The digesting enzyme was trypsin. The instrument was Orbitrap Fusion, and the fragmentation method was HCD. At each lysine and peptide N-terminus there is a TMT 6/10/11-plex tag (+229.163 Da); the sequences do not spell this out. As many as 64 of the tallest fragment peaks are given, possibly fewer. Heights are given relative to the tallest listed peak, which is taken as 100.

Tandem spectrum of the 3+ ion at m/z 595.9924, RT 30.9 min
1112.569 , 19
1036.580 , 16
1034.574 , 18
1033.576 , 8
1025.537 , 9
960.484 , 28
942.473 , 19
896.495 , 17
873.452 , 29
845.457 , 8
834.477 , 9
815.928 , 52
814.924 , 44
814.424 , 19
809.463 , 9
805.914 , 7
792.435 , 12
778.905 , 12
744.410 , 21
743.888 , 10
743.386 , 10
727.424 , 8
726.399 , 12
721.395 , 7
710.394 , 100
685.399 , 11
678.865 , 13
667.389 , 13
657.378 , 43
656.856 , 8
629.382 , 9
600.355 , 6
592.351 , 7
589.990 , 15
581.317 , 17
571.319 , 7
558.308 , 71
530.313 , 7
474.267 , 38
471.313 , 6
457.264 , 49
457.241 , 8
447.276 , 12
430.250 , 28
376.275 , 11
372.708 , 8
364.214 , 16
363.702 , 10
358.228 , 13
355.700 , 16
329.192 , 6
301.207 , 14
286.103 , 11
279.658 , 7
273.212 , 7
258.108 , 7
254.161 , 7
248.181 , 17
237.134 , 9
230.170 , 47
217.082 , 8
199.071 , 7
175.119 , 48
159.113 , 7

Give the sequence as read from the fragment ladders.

The precursor sits at m/z 595.9924 with charge 3+, so the neutral mass is 1784.955 Da.

The y ions, taken from the C-terminus, build up from water plus a proton (19.018):
y1 175.119: +156.101 = R
y ion 474.267: +299.148 = a gap (could be L/I + W, in either order)
y ion 727.424: +253.157 = a gap (could be P + R, in either order)
Delta mass, final y ion to intact peptide (MH+): 1058.54 = a gap of unknown composition

The b ladder begins at 1.007 (a proton) and is read from the N-terminus:
b1 301.207: +300.200 = A with the terminal +229.16
b2 430.250: +129.043 = E
b3 558.308: +128.058 = Q
b4 657.378: +99.070 = V
b5 744.410: +87.032 = S
b6 873.452: +129.042 = E
b7 960.484: +87.032 = S

Between the cleavages of b 960.484 and y 727.424, by the precursor mass: 99.06 = V

So far the sequence reads AEQVSESV[253.157 Da][299.148 Da]R, with masses in place of the unread parts.

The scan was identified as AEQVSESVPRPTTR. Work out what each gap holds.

Gap 253.157 -> PR (253.154)
Gap 299.148 -> PTT (299.148)
The whole peptide comes to 1784.958 Da, against 1784.955 measured.

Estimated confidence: 99%
Identified fragments: 175.12 y1 | 199.07 int SE-18 | 217.08 int SE | 230.17 tag ion | 254.16 int PR | 258.11 int EQ | 273.21 a1 | 301.21 b1 | 355.70 y6-17^2 | 364.21 y6^2 | 430.25 b2 | 457.24 y4-17 | 457.26 y8^2 | 474.27 y4 | 530.31 a3 | 558.31 b3 | 589.99 p-18^3 | 629.38 a4 | 656.86 b10^2 | 657.38 b4 | 678.87 y12^2 | 710.39 y6-17 | 726.40 b5-18 | 727.42 y6 | 743.39 y13^2 | 743.89 y13^2 isotope | 744.41 b5 | 809.46 y7-17 | 845.46 a6 | 873.45 b6 | 896.50 y8-17 | 942.47 b7-18 | 960.48 b7 | 1025.54 y9-17 | 1112.57 y10-17